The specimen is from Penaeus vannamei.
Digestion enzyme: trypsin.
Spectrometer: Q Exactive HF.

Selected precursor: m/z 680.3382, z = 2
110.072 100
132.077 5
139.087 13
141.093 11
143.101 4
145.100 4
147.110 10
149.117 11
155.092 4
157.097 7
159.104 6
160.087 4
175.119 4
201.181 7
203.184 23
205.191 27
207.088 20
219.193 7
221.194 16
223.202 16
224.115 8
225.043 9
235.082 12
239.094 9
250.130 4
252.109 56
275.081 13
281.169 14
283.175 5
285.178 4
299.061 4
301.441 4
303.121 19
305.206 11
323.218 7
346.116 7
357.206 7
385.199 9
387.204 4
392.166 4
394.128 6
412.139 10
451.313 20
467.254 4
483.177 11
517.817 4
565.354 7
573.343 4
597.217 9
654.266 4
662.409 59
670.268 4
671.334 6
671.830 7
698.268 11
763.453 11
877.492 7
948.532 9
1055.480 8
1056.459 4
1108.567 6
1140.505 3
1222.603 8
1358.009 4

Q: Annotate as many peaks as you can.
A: 451.313 y1 | 565.354 y2 | 662.409 y3 | 763.453 y4 | 877.492 y5 | 948.532 y6 | 1108.567 y7 | 1222.603 y8 | 252.109 b2 | 412.139 b3 | 483.177 b4 | 597.217 b5 | 698.268 b6 | 235.082 b2-NH3 | 394.128 b3-H2O | 224.115 a2 | 670.268 a6 | 671.334 prec-H2O(2+) | 671.830 prec-NH3(2+) | 275.081 internal-NC[Carbamidomethyl] | 346.116 internal-NC[Carbamidomethyl]A | 110.072 imm H

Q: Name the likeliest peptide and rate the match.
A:
- HNC[Carbamidomethyl]ANTPNK[iTRAQ8plex], secure

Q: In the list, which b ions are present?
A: b2, b3, b4, b5 and b6.

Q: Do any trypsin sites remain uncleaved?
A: No site was missed.

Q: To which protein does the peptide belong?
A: Uncharacterized protein (C7M84_022409, A0A3R7QN51), residues 137 to 145.